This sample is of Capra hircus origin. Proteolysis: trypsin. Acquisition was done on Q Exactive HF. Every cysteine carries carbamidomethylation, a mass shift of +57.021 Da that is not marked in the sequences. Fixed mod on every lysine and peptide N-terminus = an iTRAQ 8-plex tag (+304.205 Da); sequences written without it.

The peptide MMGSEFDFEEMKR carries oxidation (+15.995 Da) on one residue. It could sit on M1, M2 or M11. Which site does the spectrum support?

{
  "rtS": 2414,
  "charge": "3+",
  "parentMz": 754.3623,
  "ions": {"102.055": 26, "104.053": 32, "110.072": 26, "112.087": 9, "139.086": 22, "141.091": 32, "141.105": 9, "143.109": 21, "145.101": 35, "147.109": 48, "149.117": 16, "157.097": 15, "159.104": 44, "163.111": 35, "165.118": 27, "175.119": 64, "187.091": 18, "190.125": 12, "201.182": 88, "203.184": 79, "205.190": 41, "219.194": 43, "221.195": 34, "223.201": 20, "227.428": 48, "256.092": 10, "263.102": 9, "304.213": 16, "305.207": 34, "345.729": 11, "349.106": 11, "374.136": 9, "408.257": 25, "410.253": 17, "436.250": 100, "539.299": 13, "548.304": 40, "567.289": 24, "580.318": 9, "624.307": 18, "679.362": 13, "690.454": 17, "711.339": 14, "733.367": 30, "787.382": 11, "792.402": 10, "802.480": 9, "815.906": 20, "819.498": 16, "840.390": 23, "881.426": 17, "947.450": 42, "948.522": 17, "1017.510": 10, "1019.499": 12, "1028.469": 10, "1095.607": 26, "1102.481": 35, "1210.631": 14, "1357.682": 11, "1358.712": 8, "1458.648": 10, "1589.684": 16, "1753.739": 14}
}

b2 at 567.289, b5 at 840.390 and b7 at 1102.481 will fit M11 but will not fit M2. It is M11, and not M1, that fits b1 at 436.250, b2 at 567.289 and b7 at 1102.481. M11 bears the modification, and the peptide is MMGSEFDFEEM[+15.9949]KR.

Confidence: 0.99
Annotated peaks: 102.055 (E immonium); 104.053 (M immonium); 112.087 (R-NH3 immonium); 175.119 (y1); 304.213 (y2++); 408.257 (a1); 436.250 (b1); 539.299 (a2); 548.304 (y6-CH4SO++); 567.289 (b2); 580.318 (y6++); 624.307 (b3); 690.454 (y3-CH4SO); 711.339 (b4); 819.498 (y4-CH4SO); 840.390 (b5); 1095.607 (y6-CH4SO); 1102.481 (b7); 1210.631 (y7-CH4SO)